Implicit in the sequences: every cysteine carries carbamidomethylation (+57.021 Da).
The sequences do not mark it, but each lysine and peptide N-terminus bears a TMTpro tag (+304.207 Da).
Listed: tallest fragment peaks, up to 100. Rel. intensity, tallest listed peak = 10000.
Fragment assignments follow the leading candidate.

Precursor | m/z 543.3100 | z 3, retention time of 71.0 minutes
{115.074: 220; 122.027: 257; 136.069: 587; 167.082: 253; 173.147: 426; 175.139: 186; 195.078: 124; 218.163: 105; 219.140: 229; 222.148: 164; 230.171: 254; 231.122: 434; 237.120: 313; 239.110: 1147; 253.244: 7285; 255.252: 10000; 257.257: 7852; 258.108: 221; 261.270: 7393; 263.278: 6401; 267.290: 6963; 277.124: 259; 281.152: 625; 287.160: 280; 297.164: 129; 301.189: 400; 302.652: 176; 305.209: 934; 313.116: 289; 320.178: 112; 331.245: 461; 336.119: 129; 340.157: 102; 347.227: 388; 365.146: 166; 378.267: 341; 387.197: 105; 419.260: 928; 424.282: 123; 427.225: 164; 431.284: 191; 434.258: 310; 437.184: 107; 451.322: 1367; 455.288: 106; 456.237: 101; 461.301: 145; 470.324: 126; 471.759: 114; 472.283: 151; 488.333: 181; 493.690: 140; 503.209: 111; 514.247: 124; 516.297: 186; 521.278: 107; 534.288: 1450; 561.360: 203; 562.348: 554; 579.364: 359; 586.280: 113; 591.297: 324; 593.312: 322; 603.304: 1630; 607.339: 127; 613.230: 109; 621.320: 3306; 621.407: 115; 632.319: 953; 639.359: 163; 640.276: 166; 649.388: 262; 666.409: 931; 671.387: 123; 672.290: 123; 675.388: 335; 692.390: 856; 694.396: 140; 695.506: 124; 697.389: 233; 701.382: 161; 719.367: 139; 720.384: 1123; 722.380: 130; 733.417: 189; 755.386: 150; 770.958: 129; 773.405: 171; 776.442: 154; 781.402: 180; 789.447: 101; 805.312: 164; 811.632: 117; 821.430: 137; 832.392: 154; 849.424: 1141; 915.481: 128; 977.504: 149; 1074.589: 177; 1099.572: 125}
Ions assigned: 451.322 [y1 +K], 666.409 [y3 +SQ], 419.260 [b1 +N], 534.288 [b2 +D], 621.320 [b3 +S], 720.384 [b4 +V], 849.424 [b5 +E], 562.348 [y2-NH3], 649.388 [y3-NH3], 603.304 [b3-H2O], 832.392 [b5-NH3], 692.390 [a4]
Ranking: {"NDSVEISQK": "almost certain"}
Molecular formula: C57[13C]14H120N14[15N]4O24; Monoisotopic mass: 1626.9074 Da; Share of listed intensity explained: 17%; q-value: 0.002

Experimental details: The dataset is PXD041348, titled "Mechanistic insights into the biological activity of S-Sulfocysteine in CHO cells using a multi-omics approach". This sample is of Cricetulus griseus origin. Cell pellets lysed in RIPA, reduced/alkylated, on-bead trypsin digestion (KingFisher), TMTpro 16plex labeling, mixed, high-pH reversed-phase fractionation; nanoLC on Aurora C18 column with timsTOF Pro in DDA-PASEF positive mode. Conditions of this sample: run type: fraction series; strain: CHO-K1 GS; material: cells; extract: tryptic peptides, high pH reversed-phase fraction; fraction: fraction 1. Digestion protease: trypsin. Note that the instrument was timsTOF Pro.